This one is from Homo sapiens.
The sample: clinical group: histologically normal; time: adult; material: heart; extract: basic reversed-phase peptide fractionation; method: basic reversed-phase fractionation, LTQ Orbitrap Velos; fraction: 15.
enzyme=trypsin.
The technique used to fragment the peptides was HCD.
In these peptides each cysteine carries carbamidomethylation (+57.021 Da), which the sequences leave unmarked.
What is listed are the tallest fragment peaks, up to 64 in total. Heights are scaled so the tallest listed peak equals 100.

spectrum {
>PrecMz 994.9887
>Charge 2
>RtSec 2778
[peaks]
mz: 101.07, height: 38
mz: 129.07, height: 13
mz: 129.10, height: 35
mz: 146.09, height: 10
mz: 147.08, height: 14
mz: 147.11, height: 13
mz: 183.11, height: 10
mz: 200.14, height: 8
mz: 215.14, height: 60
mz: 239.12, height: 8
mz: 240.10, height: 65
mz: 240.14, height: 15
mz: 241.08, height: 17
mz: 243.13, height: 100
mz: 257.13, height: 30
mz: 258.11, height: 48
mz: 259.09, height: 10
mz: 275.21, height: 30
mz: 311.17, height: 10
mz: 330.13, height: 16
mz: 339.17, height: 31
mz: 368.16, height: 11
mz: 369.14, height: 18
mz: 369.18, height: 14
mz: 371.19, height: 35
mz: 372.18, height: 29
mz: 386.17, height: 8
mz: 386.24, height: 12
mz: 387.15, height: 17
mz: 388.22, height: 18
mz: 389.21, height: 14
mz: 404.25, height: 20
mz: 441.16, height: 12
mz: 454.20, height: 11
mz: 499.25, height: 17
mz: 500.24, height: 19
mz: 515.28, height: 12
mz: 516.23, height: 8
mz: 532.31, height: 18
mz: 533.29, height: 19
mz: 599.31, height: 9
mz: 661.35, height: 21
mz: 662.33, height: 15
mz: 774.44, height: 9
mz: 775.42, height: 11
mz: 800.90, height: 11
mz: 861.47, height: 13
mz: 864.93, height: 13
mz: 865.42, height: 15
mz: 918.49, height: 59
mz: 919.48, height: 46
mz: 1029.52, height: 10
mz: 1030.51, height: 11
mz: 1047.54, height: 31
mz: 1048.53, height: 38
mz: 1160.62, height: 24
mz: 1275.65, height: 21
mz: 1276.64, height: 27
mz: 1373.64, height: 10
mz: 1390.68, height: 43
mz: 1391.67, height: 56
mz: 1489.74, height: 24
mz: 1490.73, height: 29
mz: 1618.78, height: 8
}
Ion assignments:
* 101.07 = imm(Q)
* 129.10 = y1-H2O
* 147.11 = y1
* 215.14 = a2
* 240.10 = int EQ-H2O
* 243.13 = b2
* 258.11 = int EQ
* 275.21 = y2
* 330.13 = int VDD
* 369.14 = int EQQ(+0.98)-H2O
* 371.19 = b3
* 386.24 = y3-H2O
* 387.15 = int EQQ(+0.98)
* 404.25 = y3
* 500.24 = b4
* 515.28 = y4-NH3
* 532.31 = y4
* 599.31 = b5
* 661.35 = y5
* 774.44 = y6
* 800.90 = y14-H2O++
* 861.47 = y7
* 864.93 = y15-H2O++
* 865.42 = y15-NH3++
* 918.49 = y8
* 1029.52 = y9-H2O
* 1030.51 = y9-NH3
* 1047.54 = y9
* 1160.62 = y10
* 1275.65 = y11
* 1373.64 = y12-NH3
* 1390.68 = y12
* 1489.74 = y13
* 1618.78 = y14
Top hit: LEQQ(+0.98)VDDLEGSLEQEKK, probability 0.85; or LEQ(+0.98)QVDDLEGSLEQEKK, probability 0.15
Error: +2.1 ppm
Intensity explained: 61%
Order not fixed by the main ion series: L1-E2